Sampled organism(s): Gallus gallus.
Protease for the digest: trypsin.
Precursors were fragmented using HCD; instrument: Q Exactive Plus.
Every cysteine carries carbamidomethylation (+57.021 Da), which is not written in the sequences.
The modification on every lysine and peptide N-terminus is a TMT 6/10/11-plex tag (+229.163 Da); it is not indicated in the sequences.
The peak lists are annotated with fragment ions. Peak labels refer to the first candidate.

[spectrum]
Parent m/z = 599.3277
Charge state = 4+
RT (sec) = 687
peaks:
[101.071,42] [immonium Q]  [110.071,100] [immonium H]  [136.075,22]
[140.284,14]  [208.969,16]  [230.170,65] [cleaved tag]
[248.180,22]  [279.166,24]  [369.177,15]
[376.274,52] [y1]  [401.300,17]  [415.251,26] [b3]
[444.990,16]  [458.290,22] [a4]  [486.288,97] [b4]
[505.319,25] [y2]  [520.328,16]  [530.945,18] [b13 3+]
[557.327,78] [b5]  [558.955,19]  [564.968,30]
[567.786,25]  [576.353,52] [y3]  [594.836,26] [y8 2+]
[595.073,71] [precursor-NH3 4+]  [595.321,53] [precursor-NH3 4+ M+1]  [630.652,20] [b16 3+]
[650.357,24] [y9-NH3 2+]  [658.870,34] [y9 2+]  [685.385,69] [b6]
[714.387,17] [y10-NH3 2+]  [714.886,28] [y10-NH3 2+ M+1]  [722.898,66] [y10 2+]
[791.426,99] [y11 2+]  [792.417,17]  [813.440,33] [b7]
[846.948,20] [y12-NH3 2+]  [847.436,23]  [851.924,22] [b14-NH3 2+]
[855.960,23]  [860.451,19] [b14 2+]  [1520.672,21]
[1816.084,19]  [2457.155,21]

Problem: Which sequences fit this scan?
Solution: GAGAAQQHQQLRDEVAEK
Posterior probability: 99%
Could also be: none

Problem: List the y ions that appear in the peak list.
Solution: y1, y2, y3, y8, y9, y10 and y11.

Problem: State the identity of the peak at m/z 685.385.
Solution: m/z 685.385 is identified as b6, representing the first 6 residues (GAGAAQ), charge 1+.